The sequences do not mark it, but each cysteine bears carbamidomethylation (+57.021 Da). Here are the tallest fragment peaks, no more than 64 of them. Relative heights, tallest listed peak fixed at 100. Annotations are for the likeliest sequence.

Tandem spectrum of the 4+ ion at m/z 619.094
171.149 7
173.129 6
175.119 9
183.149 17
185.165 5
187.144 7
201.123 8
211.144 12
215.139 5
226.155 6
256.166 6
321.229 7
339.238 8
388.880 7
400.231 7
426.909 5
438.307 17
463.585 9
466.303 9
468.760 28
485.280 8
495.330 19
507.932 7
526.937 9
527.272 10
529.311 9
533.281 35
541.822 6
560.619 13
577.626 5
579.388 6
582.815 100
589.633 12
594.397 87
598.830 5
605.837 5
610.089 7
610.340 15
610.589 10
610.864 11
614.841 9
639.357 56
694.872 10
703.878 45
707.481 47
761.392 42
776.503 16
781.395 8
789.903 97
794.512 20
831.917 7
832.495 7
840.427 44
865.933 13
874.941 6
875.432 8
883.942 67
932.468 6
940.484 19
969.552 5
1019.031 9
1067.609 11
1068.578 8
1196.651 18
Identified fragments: 175.119 -> y1; 529.311 -> y5; 400.231 -> y7^2; 468.760 -> y8^2; 533.281 -> y9^2; 582.815 -> y10^2; 388.880 -> y10^3; 639.357 -> y11^2; 703.878 -> y12^2; 761.392 -> y13^2; 507.932 -> y13^3; 789.903 -> y14^2; 526.937 -> y14^3; 840.427 -> y15^2; 560.619 -> y15^3; 883.942 -> y16^2; 589.633 -> y16^3; 940.484 -> y17^2; 226.155 -> b2; 339.238 -> b3; 438.307 -> b4; 495.330 -> b5; 594.397 -> b6; 707.481 -> b7; 794.512 -> b8; 1067.609 -> b11; 1196.651 -> b12; 598.830 -> b12^2; 694.872 -> y12-H2O^2; 781.395 -> y14-NH3^2; 831.917 -> y15-NH3^2; 874.941 -> y16-H2O^2; 875.432 -> y16-NH3^2; 321.229 -> b3-H2O; 211.144 -> b4-NH3^2; 776.503 -> b8-H2O; 614.841 -> parent-NH3^4; 173.129 -> LS-CO internal; 201.123 -> LS internal; 256.166 -> VGV internal; 466.303 -> PIVGV internal; 579.388 -> PIVGVL internal; 527.272 -> y14^3 isotope
What it could be:
* KPIVGVLSTGDEIVEHNRPGSLR, secure
Chemical formula: C107H181N33O34 | Monoisotopic mass: 2472.3449 Da | Share of listed intensity explained: 85% | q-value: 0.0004 | Precursor neutral mass: 2472.347 Da | Residues the ladder does not order: K1-P2, N17-R18, P19-L22

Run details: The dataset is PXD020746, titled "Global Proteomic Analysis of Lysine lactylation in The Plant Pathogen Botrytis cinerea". The sample: organism: Botrytis cinerea; strain: B05.10; material: mycelium; genotype: wild type; medium: YEPD; extract: anti-lactyllysine enriched tryptic peptides. Protease for the digest: trypsin. Run on Q Exactive HF, fragmented with HCD.